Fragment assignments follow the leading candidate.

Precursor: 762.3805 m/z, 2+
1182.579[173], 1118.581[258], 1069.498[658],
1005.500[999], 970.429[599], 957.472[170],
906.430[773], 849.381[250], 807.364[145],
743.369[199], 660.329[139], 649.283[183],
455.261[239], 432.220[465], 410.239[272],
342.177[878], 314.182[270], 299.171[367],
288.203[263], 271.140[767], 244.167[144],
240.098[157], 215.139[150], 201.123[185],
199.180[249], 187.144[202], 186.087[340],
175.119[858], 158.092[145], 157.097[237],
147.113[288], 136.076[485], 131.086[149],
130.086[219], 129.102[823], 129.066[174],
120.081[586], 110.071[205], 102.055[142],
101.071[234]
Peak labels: 175.119 [y1] | 432.220 [y4] | 660.329 [y6] | 807.364 [y7] | 970.429 [y8] | 1069.498 [y9] | 1182.579 [y10] | 157.097 [b2] | 271.140 [b3] | 342.177 [b4] | 455.261 [b5] | 158.092 [y1-NH3] | 743.369 [y7-CH4SO] | 906.430 [y8-CH4SO] | 1005.500 [y9-CH4SO] | 1118.581 [y10-CH4SO] | 129.102 [a2] | 314.182 [a4] | 186.087 [int NA] | 299.171 [int NAI] | 136.076 [imm Y]
Plausible peptides: {"GVNAIVYM[+15.9949]IDAADR": "firm"}
Modified residues: oxidation on M8 | Intensity explained: 70% | Backbone bonds with an ion: 9 of 13 | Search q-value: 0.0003 | Neutral mass: 1522.746 Da | Order not shown by the fragments: G1-V2, I9-D10, A11-D13

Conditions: Species sampled: Homo sapiens. Recorded for this sample: material: lung tissue, laser capture microdissected; clinical group: non-fibrotic control. The protease here was trypsin. Spectra were recorded on Q Exactive HF using HCD fragmentation.